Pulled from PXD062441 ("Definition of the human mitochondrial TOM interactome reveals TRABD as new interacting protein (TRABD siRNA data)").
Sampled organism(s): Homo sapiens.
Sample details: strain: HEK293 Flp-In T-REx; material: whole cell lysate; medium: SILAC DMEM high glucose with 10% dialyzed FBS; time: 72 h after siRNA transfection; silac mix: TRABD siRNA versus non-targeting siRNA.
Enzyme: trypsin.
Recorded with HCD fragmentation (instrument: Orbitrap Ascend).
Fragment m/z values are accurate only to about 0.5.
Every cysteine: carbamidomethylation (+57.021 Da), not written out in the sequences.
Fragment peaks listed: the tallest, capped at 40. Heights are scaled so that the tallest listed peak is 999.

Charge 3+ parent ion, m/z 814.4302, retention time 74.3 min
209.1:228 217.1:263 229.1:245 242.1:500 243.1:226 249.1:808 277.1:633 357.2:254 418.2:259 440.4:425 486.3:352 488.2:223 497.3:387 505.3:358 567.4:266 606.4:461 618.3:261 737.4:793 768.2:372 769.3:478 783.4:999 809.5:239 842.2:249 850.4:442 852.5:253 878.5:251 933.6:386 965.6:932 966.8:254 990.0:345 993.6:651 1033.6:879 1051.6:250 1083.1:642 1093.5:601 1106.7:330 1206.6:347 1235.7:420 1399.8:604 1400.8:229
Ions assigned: [(242.1, "y2"), (249.1, "a2"), (277.1, "b2"), (357.2, "y3"), (488.2, "y4"), (618.3, "b11-NH3^2+ or b11-H2O^2+"), (768.2, "y13^2+"), (878.5, "a8"), (933.6, "y16^2+"), (990.0, "y17^2+"), (1033.6, "y18^2+"), (1083.1, "y19^2+"), (1399.8, "y12"), (1400.8, "y12 isotope")]
Candidate: YLVSLGCIK[+8.0142]PLCDLLTVMDSK[+8.0142] (fairly confident)
PTMs: a heavy SILAC label on K9 and a heavy SILAC label on K21; Calculated mass: 2440.2751 Da; Share of listed intensity explained: 37%; Cleavages seen: 9 of 20; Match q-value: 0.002; Species: Homo sapiens